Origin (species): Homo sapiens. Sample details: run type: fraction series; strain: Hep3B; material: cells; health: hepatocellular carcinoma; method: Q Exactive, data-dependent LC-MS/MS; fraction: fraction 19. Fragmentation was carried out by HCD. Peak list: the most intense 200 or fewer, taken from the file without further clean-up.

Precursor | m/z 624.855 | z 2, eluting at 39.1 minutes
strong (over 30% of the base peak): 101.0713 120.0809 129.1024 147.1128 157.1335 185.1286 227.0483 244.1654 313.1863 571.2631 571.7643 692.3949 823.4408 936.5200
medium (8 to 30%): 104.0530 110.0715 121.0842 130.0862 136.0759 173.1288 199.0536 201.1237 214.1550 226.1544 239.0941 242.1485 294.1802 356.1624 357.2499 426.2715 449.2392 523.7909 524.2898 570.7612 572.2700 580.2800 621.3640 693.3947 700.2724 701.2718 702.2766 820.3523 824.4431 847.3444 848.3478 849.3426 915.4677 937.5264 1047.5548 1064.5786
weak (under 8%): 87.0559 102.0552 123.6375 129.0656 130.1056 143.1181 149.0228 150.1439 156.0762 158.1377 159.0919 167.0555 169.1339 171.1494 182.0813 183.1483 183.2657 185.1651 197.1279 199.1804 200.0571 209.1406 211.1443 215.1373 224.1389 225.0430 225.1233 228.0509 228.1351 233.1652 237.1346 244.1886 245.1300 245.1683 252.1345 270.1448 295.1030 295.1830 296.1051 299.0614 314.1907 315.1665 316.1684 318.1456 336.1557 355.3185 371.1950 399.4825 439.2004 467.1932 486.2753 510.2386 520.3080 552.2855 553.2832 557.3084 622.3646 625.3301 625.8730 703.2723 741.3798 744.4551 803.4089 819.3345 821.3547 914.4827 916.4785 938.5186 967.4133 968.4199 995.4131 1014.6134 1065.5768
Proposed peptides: {"ALQLMATYLPK": "very high"}
Modifications: none; Chemical formula: C58H97N13O15S; Matched intensity: 51%; Backbone bonds with an ion: 9 of 10; From protein: 26S proteasome non-ATPase regulatory subunit 1 (PSMD1, Q99460); Protein's organism: Homo sapiens; Measured neutral mass: 1247.695 Da; Stretches of unproven order: A1-L2
Ion assignments:
- 101.0713: imm Q
- 104.0530: imm M
- 129.1024: y1-H2O
- 130.0862: y1-NH3
- 130.1056: y1-H2O iso1
- 136.0759: imm Y
- 147.1128: y1
- 157.1335: a2
- 158.1377: a2 iso1
- 185.1286: b2
- 226.1544: y2-H2O
- 244.1654: y2
- 245.1683: y2 iso1
- 313.1863: b3
- 314.1907: b3 iso1
- 316.1684: int. LMA
- 318.1456: int. ATY-H2O
- 336.1557: int. ATY
- 357.2499: y3
- 426.2715: b4
- 449.2392: int. ATYL
- 467.1932: int. MATY
- 486.2753: int. LQLM
- 520.3080: y4
- 523.7909: y9-H2O 2+
- 524.2898: y9-H2O 2+ iso1
- 557.3084: b5
- 621.3640: y5
- 622.3646: y5 iso1
- 692.3949: y6
- 693.3947: y6 iso1
- 823.4408: y7
- 824.4431: y7 iso1
- 936.5200: y8
- 937.5264: y8 iso1
- 1047.5548: y9-NH3
- 1064.5786: y9
- 1065.5768: y9 iso1